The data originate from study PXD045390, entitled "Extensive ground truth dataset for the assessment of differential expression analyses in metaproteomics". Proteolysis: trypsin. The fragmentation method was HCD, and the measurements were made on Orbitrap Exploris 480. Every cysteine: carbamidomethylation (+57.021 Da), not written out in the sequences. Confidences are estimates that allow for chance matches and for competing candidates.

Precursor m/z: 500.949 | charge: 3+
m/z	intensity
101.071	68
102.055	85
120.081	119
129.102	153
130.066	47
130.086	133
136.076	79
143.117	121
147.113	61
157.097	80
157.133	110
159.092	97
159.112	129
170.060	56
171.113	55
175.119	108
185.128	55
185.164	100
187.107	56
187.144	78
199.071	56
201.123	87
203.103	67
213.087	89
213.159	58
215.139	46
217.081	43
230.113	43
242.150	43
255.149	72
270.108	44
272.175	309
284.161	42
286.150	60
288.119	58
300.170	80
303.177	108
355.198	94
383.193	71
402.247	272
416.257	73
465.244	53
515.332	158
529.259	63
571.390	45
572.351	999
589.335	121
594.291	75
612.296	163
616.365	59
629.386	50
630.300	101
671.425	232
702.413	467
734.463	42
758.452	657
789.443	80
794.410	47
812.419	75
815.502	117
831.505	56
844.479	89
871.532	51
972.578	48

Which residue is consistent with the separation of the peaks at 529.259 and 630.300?
A difference of 101.041 is observed; it matches threonine (T), residue mass 101.048.

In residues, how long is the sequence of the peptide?
14 residues in total.

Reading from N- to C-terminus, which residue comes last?
It is arginine (R).

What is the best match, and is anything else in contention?
ESALQTLSVGLVQR, near certain

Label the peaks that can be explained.
imm. Q 101.071; a1 102.055; internal-VG-CO 129.102; internal-GL-CO 143.117; internal-VG 157.097; internal-AL-CO 157.133; internal-SV-CO 159.112; internal-GL 171.113; y1 175.119; internal-AL 185.128; internal-LV-CO 185.164; internal-SV 187.107; internal-TL-CO 187.144; b2-H2O 199.071; internal-LS 201.123; internal-LV 213.159; internal-TL 215.139; b2 217.081; internal-QT 230.113; internal-LQ 242.150; b3-H2O 270.108; y2-NH3 286.150; b3 288.119; y2 303.177; b4-H2O 383.193; y3 402.247; y4 515.332; b5 529.259; y5 572.351; b6-H2O 612.296; b6 630.300; y6 671.425; y7 758.452; b8-H2O 812.419; y8 871.532; y9 972.578

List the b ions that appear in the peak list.
b2, b3, b5 and b6.

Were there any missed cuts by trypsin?
Missed cleavages: none.

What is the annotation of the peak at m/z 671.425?
m/z 671.425 is due to y6, that is, the last 6 residues (VGLVQR), charge 1+.